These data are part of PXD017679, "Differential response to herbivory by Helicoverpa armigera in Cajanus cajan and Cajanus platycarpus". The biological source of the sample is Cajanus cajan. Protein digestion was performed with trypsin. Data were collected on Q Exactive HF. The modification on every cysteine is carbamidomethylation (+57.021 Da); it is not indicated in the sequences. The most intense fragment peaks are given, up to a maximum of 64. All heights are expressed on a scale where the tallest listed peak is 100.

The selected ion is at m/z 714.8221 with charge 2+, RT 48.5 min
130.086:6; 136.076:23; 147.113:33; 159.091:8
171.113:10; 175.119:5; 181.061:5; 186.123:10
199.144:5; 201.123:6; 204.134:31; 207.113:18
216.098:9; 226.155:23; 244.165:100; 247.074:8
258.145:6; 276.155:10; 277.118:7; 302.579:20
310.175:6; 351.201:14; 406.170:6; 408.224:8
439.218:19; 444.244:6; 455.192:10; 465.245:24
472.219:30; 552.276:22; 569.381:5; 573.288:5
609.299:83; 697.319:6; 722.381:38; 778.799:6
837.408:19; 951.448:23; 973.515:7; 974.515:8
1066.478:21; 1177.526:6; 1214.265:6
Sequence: FSQDNDIGSGGFGK
Confidence: firm, 99%
Formula: C61H89N17O23
Error: -1.5 ppm
From protein: non-specific serine/threonine protein kinase (KK1_026020, A0A151SBJ9)
Organism: Cajanus cajan
Precursor neutral mass: 1427.630 Da
Fragment matches:
147.113: y1
204.134: y2
351.201: y3
408.224: y4
465.245: y5
552.276: y6
609.299: y7
722.381: y8
837.408: y9
951.448: y10
1066.478: y11
130.086: y1-NH3
186.123: y2-H2O
207.113: a2
171.113: int. IG
216.098: int. SQ
258.145: int. IGS